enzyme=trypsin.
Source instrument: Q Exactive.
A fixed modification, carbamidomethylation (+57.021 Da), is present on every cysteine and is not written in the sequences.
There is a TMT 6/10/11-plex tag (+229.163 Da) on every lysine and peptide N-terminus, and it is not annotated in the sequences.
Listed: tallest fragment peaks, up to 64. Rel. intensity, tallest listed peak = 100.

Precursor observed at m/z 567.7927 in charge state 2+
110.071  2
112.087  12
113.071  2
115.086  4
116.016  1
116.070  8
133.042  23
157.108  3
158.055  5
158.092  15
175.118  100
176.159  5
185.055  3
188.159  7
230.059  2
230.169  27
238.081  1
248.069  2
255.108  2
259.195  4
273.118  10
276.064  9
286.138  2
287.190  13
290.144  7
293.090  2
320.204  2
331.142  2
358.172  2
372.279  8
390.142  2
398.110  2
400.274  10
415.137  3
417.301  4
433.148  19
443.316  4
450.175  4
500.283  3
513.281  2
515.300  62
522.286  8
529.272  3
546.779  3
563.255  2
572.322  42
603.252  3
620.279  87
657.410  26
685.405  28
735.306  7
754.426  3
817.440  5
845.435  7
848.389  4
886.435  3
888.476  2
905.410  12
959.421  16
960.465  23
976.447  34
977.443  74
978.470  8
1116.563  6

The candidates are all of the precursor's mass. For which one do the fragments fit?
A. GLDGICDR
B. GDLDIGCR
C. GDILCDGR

Which one? A, GLDGICDR.

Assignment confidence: 0.99
What each peak is: imm R-NH3 (112.09), imm C(cam) (133.04), y1-H2O (157.11), y1-NH3 (158.09), y1 (175.12), tag ion (230.17), internal-CD-CO (248.07), a1 (259.20), y2-NH3 (273.12), internal-CD (276.06), internal-LDG (286.14), b1 (287.19), y2 (290.14), internal-GIC (331.14), a2 (372.28), b2 (400.27), y3-NH3 (433.15), y3 (450.18), b3 (515.30), y4 (563.26), b4 (572.32), y5-NH3 (603.25), y5 (620.28), a5 (657.41), b5 (685.41), y6 (735.31), a6 (817.44), b6 (845.44), y7 (848.39), b7 (960.47)